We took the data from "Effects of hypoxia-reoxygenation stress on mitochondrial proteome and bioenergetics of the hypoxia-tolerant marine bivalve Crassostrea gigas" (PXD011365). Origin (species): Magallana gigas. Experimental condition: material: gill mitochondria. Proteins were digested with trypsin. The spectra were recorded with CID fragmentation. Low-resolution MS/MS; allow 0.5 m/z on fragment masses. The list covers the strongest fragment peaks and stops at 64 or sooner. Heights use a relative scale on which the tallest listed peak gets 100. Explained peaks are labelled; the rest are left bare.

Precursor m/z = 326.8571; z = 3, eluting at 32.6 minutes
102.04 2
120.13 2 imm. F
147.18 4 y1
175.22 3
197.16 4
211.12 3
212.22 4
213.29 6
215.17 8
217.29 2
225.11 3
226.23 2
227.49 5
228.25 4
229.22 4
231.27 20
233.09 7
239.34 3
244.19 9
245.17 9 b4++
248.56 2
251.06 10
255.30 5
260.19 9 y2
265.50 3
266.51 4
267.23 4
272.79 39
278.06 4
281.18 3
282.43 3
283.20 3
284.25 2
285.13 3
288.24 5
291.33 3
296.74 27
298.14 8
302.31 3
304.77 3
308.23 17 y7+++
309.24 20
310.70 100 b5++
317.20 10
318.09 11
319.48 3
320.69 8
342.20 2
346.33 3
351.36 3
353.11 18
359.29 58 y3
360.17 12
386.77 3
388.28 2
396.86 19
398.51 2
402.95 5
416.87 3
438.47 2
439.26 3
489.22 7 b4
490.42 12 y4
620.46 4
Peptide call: GRQFMVLK
Confidence: 0.95
Other candidates: none close
Calculated monoisotopic mass: 977.5481 Da; Mass error: +1.4 ppm; Matched intensity: 38%; Cleavages seen: 5 of 7; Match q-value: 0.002; Observed mass: 977.549 Da